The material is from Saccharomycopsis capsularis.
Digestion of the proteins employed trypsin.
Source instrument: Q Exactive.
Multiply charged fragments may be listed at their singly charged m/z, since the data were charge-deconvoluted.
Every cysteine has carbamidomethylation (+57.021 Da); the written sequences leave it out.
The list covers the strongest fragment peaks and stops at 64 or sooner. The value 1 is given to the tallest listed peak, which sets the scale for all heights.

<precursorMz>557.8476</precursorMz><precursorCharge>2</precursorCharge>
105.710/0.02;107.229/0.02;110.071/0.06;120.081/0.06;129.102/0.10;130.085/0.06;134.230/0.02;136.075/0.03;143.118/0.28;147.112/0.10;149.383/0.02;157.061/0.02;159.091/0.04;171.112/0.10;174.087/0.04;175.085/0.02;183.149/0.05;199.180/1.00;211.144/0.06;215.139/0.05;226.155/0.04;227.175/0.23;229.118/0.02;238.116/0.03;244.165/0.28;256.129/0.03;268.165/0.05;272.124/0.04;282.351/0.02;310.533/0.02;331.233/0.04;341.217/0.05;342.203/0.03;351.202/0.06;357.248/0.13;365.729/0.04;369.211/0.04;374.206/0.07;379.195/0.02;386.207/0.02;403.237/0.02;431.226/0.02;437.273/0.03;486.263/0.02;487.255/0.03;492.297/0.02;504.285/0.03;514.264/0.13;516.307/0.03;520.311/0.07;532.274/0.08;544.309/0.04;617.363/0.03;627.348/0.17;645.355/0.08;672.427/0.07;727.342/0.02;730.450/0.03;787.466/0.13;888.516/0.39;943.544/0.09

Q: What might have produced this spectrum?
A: IITGPLYLPK [0.99]

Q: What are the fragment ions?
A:
129.10 → y1-H2O
130.09 → y1-NH3
136.08 → Imm-Y
147.11 → y1
183.15 → int. PL-CO
199.18 → a2
211.14 → int. PL
215.14 → int. IT
226.16 → y2-H2O
227.18 → b2
238.12 → int. TGP-H2O
244.17 → y2
256.13 → int. TGP
268.17 → int. GPL
357.25 → y3
365.73 → y6^2+
369.21 → int. ITGP
374.21 → int. PLY
431.23 → int. GPLY
492.30 → y9-H2O^2+
520.31 → y4
730.45 → y6
787.47 → y7
888.52 → y8

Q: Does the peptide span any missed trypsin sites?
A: Missed sites: 0.